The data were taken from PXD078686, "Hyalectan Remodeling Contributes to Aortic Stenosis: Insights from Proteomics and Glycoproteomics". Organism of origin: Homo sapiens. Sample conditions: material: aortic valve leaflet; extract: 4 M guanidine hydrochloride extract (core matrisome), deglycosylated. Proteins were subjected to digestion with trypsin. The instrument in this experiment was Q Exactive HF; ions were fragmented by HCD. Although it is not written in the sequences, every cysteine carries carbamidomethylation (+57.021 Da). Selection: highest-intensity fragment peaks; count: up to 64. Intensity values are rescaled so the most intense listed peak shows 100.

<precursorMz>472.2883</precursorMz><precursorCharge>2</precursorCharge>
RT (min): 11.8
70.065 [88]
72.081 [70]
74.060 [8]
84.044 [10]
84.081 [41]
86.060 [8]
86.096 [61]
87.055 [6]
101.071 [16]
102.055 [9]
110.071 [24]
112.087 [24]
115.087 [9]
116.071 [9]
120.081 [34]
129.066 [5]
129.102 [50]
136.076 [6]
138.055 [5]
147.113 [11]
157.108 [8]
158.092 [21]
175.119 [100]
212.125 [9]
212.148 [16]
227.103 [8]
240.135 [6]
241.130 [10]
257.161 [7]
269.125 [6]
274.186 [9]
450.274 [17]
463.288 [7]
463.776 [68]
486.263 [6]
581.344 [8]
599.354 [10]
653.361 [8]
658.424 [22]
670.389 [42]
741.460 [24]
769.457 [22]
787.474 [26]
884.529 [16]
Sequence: REVITAVR
Estimated confidence: 0.99
Formula: C40H74N14O12 | Monoisotopic mass: 942.5611 Da | Precursor mass error: +1.0 ppm | Intensity explained: 59% | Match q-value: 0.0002 | Taxon: Homo sapiens | Measured neutral mass: 942.562 Da | Stretches of unproven order: V3-T5
Peak assignments: [(72.081, "immonium V"), (74.060, "immonium T"), (84.044, "immonium E-H2O"), (86.096, "immonium L/I"), (102.055, "immonium E"), (112.087, "immonium R-NH3"), (157.108, "y_1-H2O"), (158.092, "y_1-NH3"), (175.119, "y_1"), (257.161, "y_2-NH3"), (269.125, "b_2-NH3"), (274.186, "y_2"), (463.288, "p-H2O²⁺"), (463.776, "p-NH3²⁺"), (581.344, "b_5-H2O"), (599.354, "b_5"), (653.361, "b_6-NH3"), (658.424, "y_6"), (670.389, "b_6"), (741.460, "a_7"), (769.457, "b_7"), (787.474, "y_7")]